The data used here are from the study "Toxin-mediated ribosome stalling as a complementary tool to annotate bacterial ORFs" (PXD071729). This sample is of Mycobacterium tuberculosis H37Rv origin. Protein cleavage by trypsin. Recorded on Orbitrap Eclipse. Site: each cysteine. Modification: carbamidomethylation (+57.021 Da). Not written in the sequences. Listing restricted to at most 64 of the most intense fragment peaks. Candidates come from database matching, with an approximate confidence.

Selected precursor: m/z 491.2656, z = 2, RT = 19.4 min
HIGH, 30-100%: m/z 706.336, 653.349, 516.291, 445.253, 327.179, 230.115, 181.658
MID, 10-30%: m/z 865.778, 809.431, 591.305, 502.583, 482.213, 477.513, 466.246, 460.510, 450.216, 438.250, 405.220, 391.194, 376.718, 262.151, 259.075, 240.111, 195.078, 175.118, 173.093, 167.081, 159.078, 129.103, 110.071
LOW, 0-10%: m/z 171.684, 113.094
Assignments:
175.118	y1 +R
445.253	y5
516.291	y6 +A
653.349	y7 +H
327.179	y7^2+
405.220	y9^2+ +GV
173.093	b2 +TA
230.115	b3 +G
466.246	b5 +VH
438.250	a5
110.071	immonium H
Plausible peptides:
* TAGVHAAAAGR [0.99]
Formula: C40H68N16O13; Calculated mass: 980.5152 Da; Precursor error: +1.5 ppm; Explained intensity: 52%; Neutral mass: 980.517 Da; Stretches of unproven order: T1-A2, A7-G10